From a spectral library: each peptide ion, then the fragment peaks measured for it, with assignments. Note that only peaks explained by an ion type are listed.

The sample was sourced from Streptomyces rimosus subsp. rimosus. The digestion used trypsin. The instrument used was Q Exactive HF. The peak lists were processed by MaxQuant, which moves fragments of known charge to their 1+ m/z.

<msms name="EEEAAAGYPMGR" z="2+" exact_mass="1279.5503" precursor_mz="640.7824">
<mzs>102.056 136.076 175.119 201.088 231.098 241.083 259.093 370.126 441.163 443.208 460.235 512.198 623.301 680.320 751.357 822.393 893.430 1022.468</mzs>
<intensities>44.8 26.4 44.3 27.7 21.9 51.9 25.4 33.5 27.3 21.1 77.5 9.1 16.4 91.6 100.0 69.7 41.4 22.9</intensities>
<label>"a1" "imm(Y)" "y1" "int(EA)" "a2" "b2-H2O" "b2" "b3-H2O" "b4-H2O" "y4-NH3" "y4" "b5-H2O" "y5" "y6" "y7" "y8" "y9" "y10"</label>
</msms>
Confidence: very strong